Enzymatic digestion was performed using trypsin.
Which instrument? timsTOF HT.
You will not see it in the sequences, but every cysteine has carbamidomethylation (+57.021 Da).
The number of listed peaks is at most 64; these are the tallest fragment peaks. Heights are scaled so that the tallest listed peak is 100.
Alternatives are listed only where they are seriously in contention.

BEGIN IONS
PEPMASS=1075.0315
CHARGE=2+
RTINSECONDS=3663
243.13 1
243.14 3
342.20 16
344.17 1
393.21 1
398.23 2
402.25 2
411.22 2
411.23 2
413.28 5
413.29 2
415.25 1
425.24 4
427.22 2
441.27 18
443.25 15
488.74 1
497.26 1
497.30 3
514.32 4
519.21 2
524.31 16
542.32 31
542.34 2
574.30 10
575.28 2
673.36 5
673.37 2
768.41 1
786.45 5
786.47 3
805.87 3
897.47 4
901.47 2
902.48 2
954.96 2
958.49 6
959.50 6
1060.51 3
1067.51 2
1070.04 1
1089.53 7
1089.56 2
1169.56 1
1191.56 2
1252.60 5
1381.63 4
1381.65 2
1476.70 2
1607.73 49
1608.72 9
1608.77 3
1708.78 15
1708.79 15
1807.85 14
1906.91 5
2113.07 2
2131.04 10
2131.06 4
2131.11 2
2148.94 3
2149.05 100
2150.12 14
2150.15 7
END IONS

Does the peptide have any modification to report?
No modification to report.

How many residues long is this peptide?
The peptide is 19 residues long.

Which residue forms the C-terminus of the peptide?
That is arginine (R).

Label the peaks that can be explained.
{"402.25": "y3", "574.30": "y5", "673.36": "y6", "786.45": "y7", "901.47": "y8", "958.49": "y9", "1089.53": "y10", "1252.60": "y11", "1381.65": "y12", "1607.73": "y14", "1708.78": "y15", "1807.85": "y16", "1906.91": "y17", "243.13": "b2", "342.20": "b3", "441.27": "b4", "542.32": "b5", "768.41": "b7", "897.47": "b8", "1060.51": "b9", "1191.56": "b10", "1476.70": "b13", "524.31": "b5-18", "413.28": "a4", "514.32": "a5", "2149.05": "p", "427.22": "int. VTPE", "519.21": "int. PEEY", "959.50": "y9 isotope"}

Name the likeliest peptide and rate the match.
LEVVTPEEYMGDIVGDLNR
P(correct): 99%
Competing matches: none in contention

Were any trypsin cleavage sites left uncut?
No missed sites.